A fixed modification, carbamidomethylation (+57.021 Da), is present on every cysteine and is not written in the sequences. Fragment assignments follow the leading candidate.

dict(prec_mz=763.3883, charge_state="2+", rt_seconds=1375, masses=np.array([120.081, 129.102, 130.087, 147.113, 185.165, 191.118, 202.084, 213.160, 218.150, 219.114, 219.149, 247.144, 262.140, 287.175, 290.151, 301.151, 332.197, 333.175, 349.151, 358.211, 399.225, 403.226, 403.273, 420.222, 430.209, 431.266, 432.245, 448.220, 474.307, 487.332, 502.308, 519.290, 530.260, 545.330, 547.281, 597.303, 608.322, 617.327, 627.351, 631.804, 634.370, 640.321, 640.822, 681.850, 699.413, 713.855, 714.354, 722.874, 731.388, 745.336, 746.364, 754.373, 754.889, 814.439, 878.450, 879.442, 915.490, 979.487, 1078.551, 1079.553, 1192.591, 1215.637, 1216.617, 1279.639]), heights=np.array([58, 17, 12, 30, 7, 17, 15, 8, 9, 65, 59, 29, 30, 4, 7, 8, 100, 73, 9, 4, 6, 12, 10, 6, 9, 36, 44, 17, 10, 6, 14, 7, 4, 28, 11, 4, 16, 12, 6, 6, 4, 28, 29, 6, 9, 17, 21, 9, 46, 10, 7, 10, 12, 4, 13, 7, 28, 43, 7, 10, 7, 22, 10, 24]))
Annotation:
147.113: y(1)
218.150: y(2)
487.332: y(4)
634.370: y(5)
878.450: y(7)
979.487: y(8)
1078.551: y(9)
1192.591: y(10)
1279.639: y(11)
640.321: y(11)++
713.855: y(12)++
247.144: b(2)
448.220: b(4)
547.281: b(5)
129.102: y(1)-H2O
130.087: y(1)-NH3
699.413: y(6)-CH4SO
814.439: y(7)-CH4SO
915.490: y(8)-CH4SO
1215.637: y(11)-CH4SO
608.322: y(11)-CH4SO++
631.804: y(11)-NH3++
681.850: y(12)-CH4SO++
430.209: b(4)-H2O
530.260: b(5)-NH3
219.149: a(2)
420.222: a(4)
519.290: a(5)
731.388: parent-CH4SO++
754.373: parent-H2O++
754.889: parent-NH3++
301.151: internal SNV
349.151: internal FSN
120.081: imm F
640.822: y(11)++ 13C
714.354: y(12)++ 13C
1079.553: y(9) 13C
Assignment: VFSNVTDEM[Oxidation]RIAK
Conf.: very high, 99%
Calculated monoisotopic mass: 1524.7606 Da
Error: +0.9 ppm
Share of listed intensity explained: 54%
Backbone bonds with an ion: 10 of 12
Protein: Aldehyde dehydrogenase 1A1 (ALDH1A1, P00352)
Position in protein: 386-398
Observed mass: 1524.762 Da
Residues the ladder does not order: D7-E8, R10-I11

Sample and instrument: Derived from Homo sapiens. Recorded for this sample: method: Q Exactive, LC-MS/MS. The method of fragmentation was HCD.